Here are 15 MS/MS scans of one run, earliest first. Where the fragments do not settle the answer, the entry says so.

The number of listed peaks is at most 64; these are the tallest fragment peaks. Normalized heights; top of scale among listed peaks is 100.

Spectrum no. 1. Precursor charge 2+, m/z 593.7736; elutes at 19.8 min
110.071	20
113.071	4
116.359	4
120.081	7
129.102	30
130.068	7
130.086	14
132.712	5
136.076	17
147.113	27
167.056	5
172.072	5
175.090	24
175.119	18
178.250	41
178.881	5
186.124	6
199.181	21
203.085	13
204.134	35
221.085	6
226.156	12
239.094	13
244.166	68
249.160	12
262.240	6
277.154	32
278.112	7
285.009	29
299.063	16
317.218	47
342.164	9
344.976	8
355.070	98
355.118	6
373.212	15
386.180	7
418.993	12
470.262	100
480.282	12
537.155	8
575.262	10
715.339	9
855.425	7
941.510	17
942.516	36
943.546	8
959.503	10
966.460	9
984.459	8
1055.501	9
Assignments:
| m/z | ion |
|---|---|
| 147.113 | y1 |
| 373.212 | y3 |
| 470.262 | y4 |
| 855.425 | y8 |
| 984.459 | y9 |
| 1055.501 | y10 |
| 203.085 | b2 |
| 129.102 | y1-H2O |
| 130.086 | y1-NH3 |
| 966.460 | y9-H2O |
| 175.090 | a2 |
ID: MAEDNGVPPEK (confidence 98%)
Precursor mass error: -0.8 ppm; Observed mass: 1185.533 Da

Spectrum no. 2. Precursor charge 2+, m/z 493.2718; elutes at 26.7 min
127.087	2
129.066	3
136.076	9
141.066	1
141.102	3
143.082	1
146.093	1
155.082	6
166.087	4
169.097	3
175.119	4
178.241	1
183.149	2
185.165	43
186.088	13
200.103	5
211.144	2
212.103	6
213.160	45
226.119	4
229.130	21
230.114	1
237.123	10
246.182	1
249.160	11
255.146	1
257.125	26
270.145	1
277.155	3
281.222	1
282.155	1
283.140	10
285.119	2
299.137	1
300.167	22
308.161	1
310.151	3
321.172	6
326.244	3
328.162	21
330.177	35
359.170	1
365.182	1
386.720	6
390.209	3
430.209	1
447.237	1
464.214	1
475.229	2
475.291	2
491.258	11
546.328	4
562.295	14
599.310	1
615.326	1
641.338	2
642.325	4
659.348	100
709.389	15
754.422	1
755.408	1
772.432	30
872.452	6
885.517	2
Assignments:
| m/z | ion |
|---|---|
| 246.182 | y2 |
| 475.291 | y4 |
| 546.328 | y5 |
| 709.389 | y6 |
| 872.452 | y7 |
| 277.155 | b2 |
| 249.160 | a2 |
| 136.076 | Y immonium |
ID: IYYATQVK (confidence 90%)
Precursor mass error: +1.0 ppm; Observed mass: 984.529 Da
Likely co-fragmented peptide: VILPATSQR/2 at m/z 492.80, with y1 175.119, b2 213.160, b3 326.244, y3 390.209, y4 491.258, y5 562.295, y6 659.348, y7 772.432, y8 885.517

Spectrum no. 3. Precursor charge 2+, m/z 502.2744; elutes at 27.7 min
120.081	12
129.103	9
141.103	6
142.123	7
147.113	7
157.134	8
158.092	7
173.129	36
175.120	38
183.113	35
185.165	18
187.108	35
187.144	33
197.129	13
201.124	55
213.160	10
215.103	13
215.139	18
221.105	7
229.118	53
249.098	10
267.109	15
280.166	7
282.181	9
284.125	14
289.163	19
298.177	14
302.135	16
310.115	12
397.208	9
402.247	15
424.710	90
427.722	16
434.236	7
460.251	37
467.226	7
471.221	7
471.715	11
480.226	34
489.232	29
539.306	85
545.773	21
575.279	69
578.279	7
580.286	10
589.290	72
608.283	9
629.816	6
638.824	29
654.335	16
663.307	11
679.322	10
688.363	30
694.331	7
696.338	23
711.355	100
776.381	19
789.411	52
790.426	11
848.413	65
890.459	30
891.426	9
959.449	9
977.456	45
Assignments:
| m/z | ion |
|---|---|
| 175.120 | y1 |
| 460.251 | y4 |
| 575.279 | y5 |
| 688.363 | y6 |
| 789.411 | y7 |
| 890.459 | y8 |
| 215.139 | b2 |
| 158.092 | y1-NH3 |
| 197.129 | b2-H2O |
| 298.177 | b3-H2O |
| 187.144 | a2 |
ID: ITTLDGVER (confidence 99%)
Precursor mass error: -0.3 ppm; Observed mass: 1002.534 Da
Likely co-fragmented peptide: LDVSIEHGDHINR/3 at m/z 502.25, with b2 229.118, y2 289.163, y3 402.247, y4 539.306, y5 654.335, y6 711.355, y7 848.413, y8 977.456

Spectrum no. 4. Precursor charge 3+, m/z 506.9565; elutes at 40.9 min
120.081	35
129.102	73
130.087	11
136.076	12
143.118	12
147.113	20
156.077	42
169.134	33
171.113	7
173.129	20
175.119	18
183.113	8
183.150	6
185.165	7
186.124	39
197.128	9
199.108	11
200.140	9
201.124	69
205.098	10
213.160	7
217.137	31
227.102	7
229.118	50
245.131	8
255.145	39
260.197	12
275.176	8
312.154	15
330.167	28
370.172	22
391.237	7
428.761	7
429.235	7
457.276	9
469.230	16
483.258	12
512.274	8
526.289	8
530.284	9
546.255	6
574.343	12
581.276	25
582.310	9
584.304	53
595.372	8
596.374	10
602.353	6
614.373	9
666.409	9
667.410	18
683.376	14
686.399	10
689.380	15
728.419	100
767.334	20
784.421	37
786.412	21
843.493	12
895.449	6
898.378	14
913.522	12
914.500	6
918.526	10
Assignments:
| m/z | ion |
|---|---|
| 147.113 | y1 |
| 689.380 | y7 |
| 918.526 | y9 |
| 614.373 | y12++ |
| 686.399 | y14++ |
| 205.098 | b2 |
| 129.102 | y1-H2O |
| 130.087 | y1-NH3 |
| 200.140 | y2-H2O |
| 201.124 | y2-NH3 |
| 120.081 | F immonium |
ID: FGSPVITKDGVTVAK (confidence 90%)
Precursor mass error: +1.5 ppm; Observed mass: 1517.848 Da

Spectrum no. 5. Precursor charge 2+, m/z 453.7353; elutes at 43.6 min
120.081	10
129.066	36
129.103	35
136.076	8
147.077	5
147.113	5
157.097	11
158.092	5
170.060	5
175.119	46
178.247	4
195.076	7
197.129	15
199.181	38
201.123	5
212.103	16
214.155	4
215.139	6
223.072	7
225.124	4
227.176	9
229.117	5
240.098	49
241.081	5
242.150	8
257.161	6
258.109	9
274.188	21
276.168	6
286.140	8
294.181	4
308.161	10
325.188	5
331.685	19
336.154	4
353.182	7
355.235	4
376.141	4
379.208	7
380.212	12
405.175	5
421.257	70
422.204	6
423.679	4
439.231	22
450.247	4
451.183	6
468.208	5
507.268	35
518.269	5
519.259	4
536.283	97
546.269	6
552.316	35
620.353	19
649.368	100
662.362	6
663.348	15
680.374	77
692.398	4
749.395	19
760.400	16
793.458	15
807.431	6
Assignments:
| m/z | ion |
|---|---|
| 175.119 | y1 |
| 274.188 | y2 |
| 421.257 | y3 |
| 536.283 | y4 |
| 649.368 | y5 |
| 325.188 | y5++ |
| 258.109 | b2 |
| 158.092 | y1-NH3 |
| 257.161 | y2-NH3 |
| 518.269 | y4-H2O |
| 519.259 | y4-NH3 |
| 760.400 | y6-NH3 |
| 380.212 | y6-H2O++ |
| 240.098 | b2-H2O |
| 241.081 | b2-NH3 |
| 353.182 | b3-H2O |
| 468.208 | b4-H2O |
| 201.123 | LD-CO internal |
| 214.155 | QL-CO internal |
| 229.117 | LD internal |
| 242.150 | QL internal |
| 120.081 | F immonium |
ID: EQLDFVR (confidence 90%)
Precursor mass error: -5.1 ppm; Observed mass: 905.456 Da
Likely co-fragmented peptide: GVEIGAGFR/2 at m/z 453.25, with b2 157.097, b3 286.140, y3 379.208, y4 450.247, y5 507.268, y6 620.353, y7 749.395

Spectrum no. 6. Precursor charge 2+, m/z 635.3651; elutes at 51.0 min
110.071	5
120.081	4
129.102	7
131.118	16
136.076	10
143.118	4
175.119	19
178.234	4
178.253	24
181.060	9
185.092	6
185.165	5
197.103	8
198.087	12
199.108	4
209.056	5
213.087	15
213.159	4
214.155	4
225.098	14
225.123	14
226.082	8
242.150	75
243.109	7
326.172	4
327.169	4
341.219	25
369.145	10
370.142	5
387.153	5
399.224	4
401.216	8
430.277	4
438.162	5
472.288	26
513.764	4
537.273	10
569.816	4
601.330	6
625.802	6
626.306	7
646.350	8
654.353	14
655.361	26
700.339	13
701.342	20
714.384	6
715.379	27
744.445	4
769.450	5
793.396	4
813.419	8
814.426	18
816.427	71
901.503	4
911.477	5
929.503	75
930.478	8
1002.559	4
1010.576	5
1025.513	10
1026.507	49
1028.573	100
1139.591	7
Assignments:
| m/z | ion |
|---|---|
| 175.119 | y1 |
| 472.288 | y4 |
| 601.330 | y5 |
| 715.379 | y6 |
| 816.427 | y7 |
| 929.503 | y8 |
| 1028.573 | y9 |
| 242.150 | b2 |
| 341.219 | b3 |
| 569.816 | y10-H2O++ |
| 225.123 | b2-NH3 |
| 214.155 | a2 |
| 185.165 | VL-CO internal |
| 213.159 | VL internal |
ID: LQVLTNEPLSR (confidence 99%)
Precursor mass error: +5.3 ppm; Observed mass: 1268.716 Da

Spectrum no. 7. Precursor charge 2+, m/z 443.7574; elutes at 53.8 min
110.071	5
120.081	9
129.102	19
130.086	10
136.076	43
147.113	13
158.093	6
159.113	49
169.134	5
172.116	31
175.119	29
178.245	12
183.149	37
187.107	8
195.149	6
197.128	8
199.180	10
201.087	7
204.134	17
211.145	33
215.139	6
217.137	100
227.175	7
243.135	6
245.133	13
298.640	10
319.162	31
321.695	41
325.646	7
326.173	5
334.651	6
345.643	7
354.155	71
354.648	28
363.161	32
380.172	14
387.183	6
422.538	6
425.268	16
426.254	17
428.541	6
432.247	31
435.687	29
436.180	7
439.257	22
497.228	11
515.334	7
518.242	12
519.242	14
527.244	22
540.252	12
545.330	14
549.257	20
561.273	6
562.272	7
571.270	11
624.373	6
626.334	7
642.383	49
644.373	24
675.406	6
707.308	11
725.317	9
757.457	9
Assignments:
| m/z | ion |
|---|---|
| 147.113 | y1 |
| 204.134 | y2 |
| 319.162 | y3 |
| 432.247 | y4 |
| 545.330 | y5 |
| 642.383 | y6 |
| 321.695 | y6++ |
| 245.133 | b2 |
| 129.102 | y1-H2O |
| 130.086 | y1-NH3 |
| 187.107 | y2-NH3 |
| 624.373 | y6-H2O |
| 217.137 | a2 |
| 439.257 | PLID internal |
ID: MLPLIDGK (confidence 99%)
Precursor mass error: +1.0 ppm; Observed mass: 885.500 Da

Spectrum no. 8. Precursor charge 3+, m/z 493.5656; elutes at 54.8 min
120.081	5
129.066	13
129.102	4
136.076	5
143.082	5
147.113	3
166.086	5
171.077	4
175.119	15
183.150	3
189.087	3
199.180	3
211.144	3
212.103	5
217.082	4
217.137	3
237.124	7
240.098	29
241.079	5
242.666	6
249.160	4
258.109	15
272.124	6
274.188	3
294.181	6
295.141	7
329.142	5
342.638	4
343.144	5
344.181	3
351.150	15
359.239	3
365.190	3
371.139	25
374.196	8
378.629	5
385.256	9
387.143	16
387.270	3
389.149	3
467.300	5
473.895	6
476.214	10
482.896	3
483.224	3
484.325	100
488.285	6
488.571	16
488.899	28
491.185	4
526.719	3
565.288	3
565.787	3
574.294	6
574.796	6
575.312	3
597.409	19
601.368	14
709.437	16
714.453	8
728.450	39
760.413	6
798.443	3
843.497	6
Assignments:
| m/z | ion |
|---|---|
| 147.113 | y1 |
| 294.181 | y2 |
| 798.443 | y6 |
| 574.294 | y9++ |
| 217.082 | b2 |
| 129.102 | y1-H2O |
| 565.288 | y9-H2O++ |
| 189.087 | a2 |
| 120.081 | F immonium |
| 136.076 | Y immonium |
| 565.787 | y9-H2O++ iso1 |
| 574.796 | y9++ iso1 |
ID: TDDPDHYLVEFK (confidence 90%)
Precursor mass error: +1.7 ppm; Observed mass: 1477.675 Da
Likely co-fragmented peptide: EQMLPLVR/2 at m/z 493.28, with y1 175.119, b2 258.109, y2 274.188, y3 387.270, b3 389.149, y4 484.325, y5 597.409, y6 728.450

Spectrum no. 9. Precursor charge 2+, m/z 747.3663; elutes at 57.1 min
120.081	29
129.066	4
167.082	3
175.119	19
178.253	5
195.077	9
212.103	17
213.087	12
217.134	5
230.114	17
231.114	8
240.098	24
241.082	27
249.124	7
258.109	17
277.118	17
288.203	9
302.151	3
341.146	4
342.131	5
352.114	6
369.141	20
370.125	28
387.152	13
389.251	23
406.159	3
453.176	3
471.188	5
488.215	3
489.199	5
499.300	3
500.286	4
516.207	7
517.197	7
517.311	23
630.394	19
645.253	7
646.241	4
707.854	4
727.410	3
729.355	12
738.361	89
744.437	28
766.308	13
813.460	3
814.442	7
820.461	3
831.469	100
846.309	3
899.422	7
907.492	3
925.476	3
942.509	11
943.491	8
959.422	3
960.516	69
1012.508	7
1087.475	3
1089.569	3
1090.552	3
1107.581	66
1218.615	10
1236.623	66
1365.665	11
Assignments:
| m/z | ion |
|---|---|
| 175.119 | y1 |
| 288.203 | y2 |
| 389.251 | y3 |
| 517.311 | y4 |
| 630.394 | y5 |
| 744.437 | y6 |
| 831.469 | y7 |
| 960.516 | y8 |
| 1107.581 | y9 |
| 1236.623 | y10 |
| 1365.665 | y11 |
| 258.109 | b2 |
| 387.152 | b3 |
| 499.300 | y4-H2O |
| 500.286 | y4-NH3 |
| 727.410 | y6-NH3 |
| 813.460 | y7-H2O |
| 814.442 | y7-NH3 |
| 942.509 | y8-H2O |
| 943.491 | y8-NH3 |
| 1089.569 | y9-H2O |
| 1090.552 | y9-NH3 |
| 1218.615 | y10-H2O |
| 240.098 | b2-H2O |
| 241.082 | b2-NH3 |
| 369.141 | b3-H2O |
| 370.125 | b3-NH3 |
| 516.207 | b4-H2O |
| 517.197 | b4-NH3 |
| 645.253 | b5-H2O |
| 646.241 | b5-NH3 |
| 1087.475 | b9-H2O |
| 230.114 | a2 |
| 738.361 | precursor-H2O++ |
| 249.124 | EF-CO internal |
| 277.118 | EF internal |
| 406.159 | EEF internal |
| 120.081 | F immonium |
ID: QEEFESNLQTLR (confidence 99%)
Precursor mass error: +1.5 ppm; Observed mass: 1492.718 Da

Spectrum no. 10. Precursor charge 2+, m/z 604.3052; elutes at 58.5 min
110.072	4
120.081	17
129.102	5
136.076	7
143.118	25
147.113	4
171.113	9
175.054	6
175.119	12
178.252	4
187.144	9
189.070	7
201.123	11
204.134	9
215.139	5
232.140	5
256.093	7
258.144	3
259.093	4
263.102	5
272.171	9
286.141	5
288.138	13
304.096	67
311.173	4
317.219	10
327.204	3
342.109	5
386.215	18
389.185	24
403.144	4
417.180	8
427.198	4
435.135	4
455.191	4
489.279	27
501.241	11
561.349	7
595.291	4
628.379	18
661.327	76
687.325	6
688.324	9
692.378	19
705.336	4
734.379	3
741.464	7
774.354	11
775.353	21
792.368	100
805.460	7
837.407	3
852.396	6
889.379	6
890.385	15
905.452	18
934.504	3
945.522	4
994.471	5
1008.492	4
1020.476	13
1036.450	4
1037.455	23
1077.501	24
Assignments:
| m/z | ion |
|---|---|
| 175.119 | y1 |
| 692.378 | y6 |
| 805.460 | y7 |
| 934.504 | y8 |
| 403.144 | b4 |
| 628.379 | y6-CH4SO |
| 741.464 | y7-CH4SO |
| 256.093 | b3-H2O |
ID: GSEELGSILM[Oxidation]R (confidence 90%)
Precursor mass error: +3.6 ppm; Observed mass: 1206.596 Da

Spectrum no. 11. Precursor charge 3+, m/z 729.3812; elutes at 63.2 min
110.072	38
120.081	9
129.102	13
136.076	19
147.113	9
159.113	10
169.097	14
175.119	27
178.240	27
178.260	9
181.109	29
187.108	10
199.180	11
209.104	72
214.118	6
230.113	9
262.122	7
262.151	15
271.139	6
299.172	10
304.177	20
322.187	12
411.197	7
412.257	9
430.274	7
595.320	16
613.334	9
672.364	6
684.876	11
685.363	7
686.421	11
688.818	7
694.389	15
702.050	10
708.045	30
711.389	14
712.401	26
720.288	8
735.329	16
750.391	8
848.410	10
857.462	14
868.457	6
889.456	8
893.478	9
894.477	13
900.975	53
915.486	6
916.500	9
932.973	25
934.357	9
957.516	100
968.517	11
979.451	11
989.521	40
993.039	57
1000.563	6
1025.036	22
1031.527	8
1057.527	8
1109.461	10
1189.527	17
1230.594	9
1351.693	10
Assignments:
| m/z | ion |
|---|---|
| 175.119 | y1 |
| 262.151 | y2 |
| 889.456 | y15++ |
| 932.973 | y16++ |
| 989.521 | y17++ |
| 1025.036 | y18++ |
| 209.104 | b2 |
| 322.187 | b3 |
| 857.462 | y15-CH4SO++ |
| 900.975 | y16-CH4SO++ |
| 957.516 | y17-CH4SO++ |
| 993.039 | y18-CH4SO++ |
| 304.177 | b3-H2O |
| 181.109 | a2 |
| 708.045 | precursor-CH4SO+++ |
| 711.389 | PFRPVN internal |
| 110.072 | H immonium |
| 120.081 | F immonium |
ID: HAISTIM[Oxidation]PFRPVNLMAESR (confidence 45%); alternatively HAISTIMPFRPVNLM[Oxidation]AESR (confidence 45%)
The site of the modification is ambiguous.
Observed mass: 2185.122 Da

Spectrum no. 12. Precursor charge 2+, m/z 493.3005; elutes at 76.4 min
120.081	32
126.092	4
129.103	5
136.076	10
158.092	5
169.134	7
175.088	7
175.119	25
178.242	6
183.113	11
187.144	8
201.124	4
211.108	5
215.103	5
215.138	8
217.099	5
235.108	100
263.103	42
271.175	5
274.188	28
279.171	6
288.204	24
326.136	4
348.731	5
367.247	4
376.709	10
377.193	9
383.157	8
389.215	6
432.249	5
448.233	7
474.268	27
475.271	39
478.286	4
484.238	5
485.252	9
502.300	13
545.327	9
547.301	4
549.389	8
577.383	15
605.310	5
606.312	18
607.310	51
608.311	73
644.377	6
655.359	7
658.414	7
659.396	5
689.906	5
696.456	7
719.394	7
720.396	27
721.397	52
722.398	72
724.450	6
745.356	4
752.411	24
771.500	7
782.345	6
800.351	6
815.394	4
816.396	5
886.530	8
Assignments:
| m/z | ion |
|---|---|
| 432.249 | y4 |
| 545.327 | y5 |
| 658.414 | y6 |
| 771.500 | y7 |
| 886.530 | y8 |
| 215.103 | b2 |
| 724.450 | b7 |
| 129.103 | y1-H2O |
ID: VDLLIGIDK (confidence 90%)
Precursor mass error: +0.9 ppm; Observed mass: 984.586 Da

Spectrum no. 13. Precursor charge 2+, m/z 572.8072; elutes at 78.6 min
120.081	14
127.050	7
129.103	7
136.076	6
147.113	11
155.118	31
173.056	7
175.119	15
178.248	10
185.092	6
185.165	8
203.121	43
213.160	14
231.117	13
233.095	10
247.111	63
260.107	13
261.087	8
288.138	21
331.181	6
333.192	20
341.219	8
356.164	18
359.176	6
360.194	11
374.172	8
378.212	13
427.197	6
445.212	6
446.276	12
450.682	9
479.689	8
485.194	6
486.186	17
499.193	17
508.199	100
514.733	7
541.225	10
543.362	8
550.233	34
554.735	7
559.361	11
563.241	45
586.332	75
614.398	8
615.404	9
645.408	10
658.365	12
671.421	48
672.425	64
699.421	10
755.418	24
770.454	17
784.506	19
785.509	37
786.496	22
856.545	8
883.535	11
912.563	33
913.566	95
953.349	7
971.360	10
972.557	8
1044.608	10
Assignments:
| m/z | ion |
|---|---|
| 147.113 | y1 |
| 333.192 | y2 |
| 446.276 | y3 |
| 559.361 | y4 |
| 786.496 | y6 |
| 972.557 | y8 |
| 173.056 | b2 |
| 129.103 | y1-H2O |
ID: GDGENLLLWK (confidence 90%)
Precursor mass error: +6.5 ppm; Observed mass: 1143.600 Da
Likely co-fragmented peptide: VMGALGAALLAR/2 at m/z 571.84, with y1 175.119, b2 231.117, b3 288.138, b4 359.176, y5 543.362, y6 614.398, y7 671.421, y8 784.506, y10 912.563

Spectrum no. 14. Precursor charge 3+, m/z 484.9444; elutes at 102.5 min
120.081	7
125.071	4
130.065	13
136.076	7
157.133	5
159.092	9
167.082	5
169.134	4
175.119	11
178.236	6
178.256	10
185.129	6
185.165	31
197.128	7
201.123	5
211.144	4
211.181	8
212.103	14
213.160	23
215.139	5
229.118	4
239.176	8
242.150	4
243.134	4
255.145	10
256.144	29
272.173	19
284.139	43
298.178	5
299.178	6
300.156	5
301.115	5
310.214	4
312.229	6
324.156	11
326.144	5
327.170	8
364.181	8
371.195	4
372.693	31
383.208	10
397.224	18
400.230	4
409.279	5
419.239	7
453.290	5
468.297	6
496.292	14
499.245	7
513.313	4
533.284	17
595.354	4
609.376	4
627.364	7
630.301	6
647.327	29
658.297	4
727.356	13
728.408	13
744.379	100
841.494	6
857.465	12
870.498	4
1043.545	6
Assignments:
| m/z | ion |
|---|---|
| 175.119 | y1 |
| 272.173 | y2 |
| 400.230 | y3 |
| 513.313 | y4 |
| 627.364 | y5 |
| 728.408 | y6 |
| 841.494 | y7 |
| 499.245 | b6 |
| 255.145 | y2-NH3 |
| 383.208 | y3-NH3 |
| 496.292 | y4-NH3 |
ID: AGDLAAILTNLQPR (confidence 90%)
Precursor mass error: +1.2 ppm; Observed mass: 1451.811 Da
Likely co-fragmented peptide: VIVPWLPNNFPR/3 at m/z 484.61, with b2 213.160, b3 312.229, b4 409.279, y3 419.239, y4 533.284, y5 647.327, y6 744.379, y7 857.465, y8 1043.545

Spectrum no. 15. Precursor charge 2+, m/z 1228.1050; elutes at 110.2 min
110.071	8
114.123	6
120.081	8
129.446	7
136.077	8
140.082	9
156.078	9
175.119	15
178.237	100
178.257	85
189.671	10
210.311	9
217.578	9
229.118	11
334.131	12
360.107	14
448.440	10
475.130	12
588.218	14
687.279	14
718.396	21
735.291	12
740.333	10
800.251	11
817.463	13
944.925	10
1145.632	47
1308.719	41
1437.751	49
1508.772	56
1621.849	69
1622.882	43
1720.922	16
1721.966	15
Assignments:
| m/z | ion |
|---|---|
| 175.119 | y1 |
| 718.396 | y6 |
| 817.463 | y7 |
| 1145.632 | y11 |
| 1308.719 | y12 |
| 1437.751 | y13 |
| 1508.772 | y14 |
| 1621.849 | y15 |
| 1720.922 | y16 |
| 735.291 | b6 |
| 229.118 | DL internal |
| 360.107 | DDE internal |
| 475.130 | DDED internal |
| 120.081 | F immonium |
| 136.077 | Y immonium |
ID: FDDEDLVLAEYGATVVGMEILR (confidence 90%)
Precursor mass error: -1.4 ppm; Observed mass: 2454.195 Da

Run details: Source species: Moorella thermoacetica ATCC 39073. Conditions of this sample: strain: ATCC 39073. The peptides result from digestion with trypsin. Data were collected with HCD fragmentation on Orbitrap Fusion Lumos.